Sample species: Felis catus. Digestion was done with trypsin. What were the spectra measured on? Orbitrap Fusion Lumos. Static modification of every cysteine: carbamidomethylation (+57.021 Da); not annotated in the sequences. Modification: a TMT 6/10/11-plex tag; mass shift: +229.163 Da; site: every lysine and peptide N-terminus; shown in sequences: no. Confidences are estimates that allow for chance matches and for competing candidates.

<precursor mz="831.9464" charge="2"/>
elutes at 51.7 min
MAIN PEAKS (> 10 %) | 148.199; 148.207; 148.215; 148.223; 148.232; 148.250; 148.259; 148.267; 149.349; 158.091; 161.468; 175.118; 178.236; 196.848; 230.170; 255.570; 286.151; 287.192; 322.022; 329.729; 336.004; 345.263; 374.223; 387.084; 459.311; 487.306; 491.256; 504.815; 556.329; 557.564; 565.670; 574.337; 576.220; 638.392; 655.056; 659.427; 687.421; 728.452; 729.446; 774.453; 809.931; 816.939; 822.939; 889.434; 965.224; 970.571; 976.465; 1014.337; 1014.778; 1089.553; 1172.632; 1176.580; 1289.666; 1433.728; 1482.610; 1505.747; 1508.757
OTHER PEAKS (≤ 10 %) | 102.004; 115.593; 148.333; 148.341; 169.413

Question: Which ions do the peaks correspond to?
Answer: [(175.118, "y1"), (491.256, "y4"), (889.434, "y8"), (976.465, "y9"), (1089.553, "y10"), (1176.580, "y11"), (1289.666, "y12"), (287.192, "b1"), (374.223, "b2"), (487.306, "b3"), (574.337, "b4"), (687.421, "b5"), (774.453, "b6"), (970.571, "b8"), (1172.632, "b10"), (158.091, "y1-NH3"), (286.151, "y2-NH3"), (556.329, "b4-H2O"), (459.311, "a3"), (659.427, "a5"), (822.939, "precursor-H2O^2"), (230.170, "tag ion")]

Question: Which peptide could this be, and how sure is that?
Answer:
#1 GSLSLSPVSN[Deamidated]TSQR (99%)

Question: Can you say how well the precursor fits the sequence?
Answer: Theoretical m/z = 831.9466, thus error = -0.3 ppm.